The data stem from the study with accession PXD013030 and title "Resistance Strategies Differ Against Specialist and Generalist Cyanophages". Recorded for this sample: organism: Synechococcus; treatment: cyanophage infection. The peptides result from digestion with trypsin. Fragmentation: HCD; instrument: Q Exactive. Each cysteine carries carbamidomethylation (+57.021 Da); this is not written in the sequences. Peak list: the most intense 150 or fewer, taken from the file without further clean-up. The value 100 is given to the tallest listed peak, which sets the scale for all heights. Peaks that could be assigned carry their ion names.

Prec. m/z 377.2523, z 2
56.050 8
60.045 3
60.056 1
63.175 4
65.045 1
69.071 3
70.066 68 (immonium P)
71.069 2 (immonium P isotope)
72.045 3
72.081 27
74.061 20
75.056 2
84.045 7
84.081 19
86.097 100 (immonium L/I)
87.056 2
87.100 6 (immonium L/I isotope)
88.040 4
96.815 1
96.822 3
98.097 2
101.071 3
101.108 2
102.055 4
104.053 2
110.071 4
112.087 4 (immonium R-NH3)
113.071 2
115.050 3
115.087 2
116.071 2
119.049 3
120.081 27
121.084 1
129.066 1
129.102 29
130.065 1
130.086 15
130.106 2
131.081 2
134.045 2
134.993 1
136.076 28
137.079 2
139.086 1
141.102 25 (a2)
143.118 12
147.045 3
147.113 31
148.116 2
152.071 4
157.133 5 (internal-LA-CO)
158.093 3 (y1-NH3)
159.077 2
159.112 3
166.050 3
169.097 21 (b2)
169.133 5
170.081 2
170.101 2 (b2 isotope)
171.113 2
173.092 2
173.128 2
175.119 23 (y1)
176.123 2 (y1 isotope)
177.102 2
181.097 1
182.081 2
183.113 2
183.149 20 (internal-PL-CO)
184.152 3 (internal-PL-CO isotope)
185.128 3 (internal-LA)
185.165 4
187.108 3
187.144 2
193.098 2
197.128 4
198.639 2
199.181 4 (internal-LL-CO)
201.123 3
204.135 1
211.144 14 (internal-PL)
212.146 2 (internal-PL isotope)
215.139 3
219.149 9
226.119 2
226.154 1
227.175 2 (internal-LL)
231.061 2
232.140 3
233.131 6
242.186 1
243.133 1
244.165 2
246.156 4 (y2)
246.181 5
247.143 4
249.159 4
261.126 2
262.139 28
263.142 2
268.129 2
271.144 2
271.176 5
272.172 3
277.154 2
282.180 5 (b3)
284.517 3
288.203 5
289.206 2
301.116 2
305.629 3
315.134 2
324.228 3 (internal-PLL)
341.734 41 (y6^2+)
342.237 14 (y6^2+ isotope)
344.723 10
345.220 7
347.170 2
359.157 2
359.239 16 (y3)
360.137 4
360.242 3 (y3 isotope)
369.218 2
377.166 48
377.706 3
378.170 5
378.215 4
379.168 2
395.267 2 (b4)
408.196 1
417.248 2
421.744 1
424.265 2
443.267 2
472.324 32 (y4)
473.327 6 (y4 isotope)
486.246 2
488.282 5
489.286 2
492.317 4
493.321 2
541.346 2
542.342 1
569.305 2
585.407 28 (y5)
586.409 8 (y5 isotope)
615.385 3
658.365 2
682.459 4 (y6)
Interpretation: APLLLAR
Confidence: 99%
Modified residues: none; Monoisotopic mass: 752.4909 Da; Mass error: -1.1 ppm; Peptide ends: one end was not made by the enzyme